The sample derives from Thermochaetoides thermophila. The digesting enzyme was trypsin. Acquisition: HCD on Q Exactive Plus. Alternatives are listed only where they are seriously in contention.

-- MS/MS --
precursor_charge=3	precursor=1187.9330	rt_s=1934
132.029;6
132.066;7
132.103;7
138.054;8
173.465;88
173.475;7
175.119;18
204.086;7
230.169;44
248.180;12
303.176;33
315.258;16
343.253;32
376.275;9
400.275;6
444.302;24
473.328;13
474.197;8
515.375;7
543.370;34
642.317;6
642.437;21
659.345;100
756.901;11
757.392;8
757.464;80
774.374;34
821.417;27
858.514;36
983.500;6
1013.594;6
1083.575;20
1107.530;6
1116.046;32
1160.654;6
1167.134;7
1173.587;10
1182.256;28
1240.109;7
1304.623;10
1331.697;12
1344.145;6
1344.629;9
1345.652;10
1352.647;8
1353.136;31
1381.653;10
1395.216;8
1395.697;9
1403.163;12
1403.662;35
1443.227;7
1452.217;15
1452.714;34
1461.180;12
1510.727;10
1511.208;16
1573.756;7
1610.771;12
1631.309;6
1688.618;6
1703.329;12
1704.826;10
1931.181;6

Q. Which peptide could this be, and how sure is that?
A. [TMT6plex]-LTVVDTPGFGDFVNNDESWRPIVDNIEQR
Reliability: 0.99

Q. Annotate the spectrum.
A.
mz,ion
175.119,y1 +R
303.176,y2 +Q
659.345,y5 +NIE
774.374,y6 +D
1083.575,y9 +PIV
756.901,y12^2+ +SWR
821.417,y13^2+ +E
1116.046,y18^2+
1352.647,y23^2+
1403.163,y24^2+ +T
343.253,b1 +[TMT6plex]-L
444.302,b2 +T
543.370,b3 +V
642.437,b4 +V
757.464,b5 +D
858.514,b6 +T
1331.697,b11
1240.109,b20^2+
1452.217,b24^2+
642.317,y5-17
1107.530,y18-17^2+
1443.227,b24-18^2+
315.258,a1
515.375,a3
1182.256,parent-17^3+
474.197,int PGFGD
230.169,intact tag
1403.662,y24^2+ iso1
1452.714,b24^2+ iso1

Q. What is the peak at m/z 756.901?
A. What appears at m/z 756.901 is y12^2+, namely the last 12 residues (SWRPIVDNIEQR), charge 2+.